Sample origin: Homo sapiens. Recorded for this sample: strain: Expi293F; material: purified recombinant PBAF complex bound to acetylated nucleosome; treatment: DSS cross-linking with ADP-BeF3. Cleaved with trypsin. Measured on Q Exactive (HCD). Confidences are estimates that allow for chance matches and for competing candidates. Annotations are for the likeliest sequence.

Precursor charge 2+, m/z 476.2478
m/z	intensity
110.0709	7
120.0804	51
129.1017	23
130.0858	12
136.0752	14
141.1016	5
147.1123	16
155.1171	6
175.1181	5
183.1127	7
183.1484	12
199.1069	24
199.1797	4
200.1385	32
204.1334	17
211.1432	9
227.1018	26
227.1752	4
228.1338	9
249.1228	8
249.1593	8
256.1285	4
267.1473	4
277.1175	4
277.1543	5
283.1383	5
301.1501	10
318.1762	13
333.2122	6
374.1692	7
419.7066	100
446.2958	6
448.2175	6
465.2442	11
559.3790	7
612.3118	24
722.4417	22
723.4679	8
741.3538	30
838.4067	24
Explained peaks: {"120.0804": "imm. F", "129.1017": "y1-H2O", "130.0858": "y1-NH3", "147.1123": "y1", "183.1484": "a2", "199.1069": "int(PE-CO)", "204.1334": "y2", "211.1432": "b2", "227.1018": "int(PE)", "249.1228": "int(EF-CO)", "277.1175": "int(EF)", "301.1501": "y3-NH3", "318.1762": "y3", "374.1692": "int(PEF)", "419.7066": "y7²⁺", "448.2175": "y4-NH3", "465.2442": "y4", "612.3118": "y5", "741.3538": "y6", "838.4067": "y7"}
Likeliest peptide: LPEFFNGK
Estimated probability: 99%
Formula: C46H66N10O12
Precursor mass error: -5.4 ppm
Matched intensity: 71%
Bonds covered: 7 of 7
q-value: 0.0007
Residues whose order the peaks leave open: none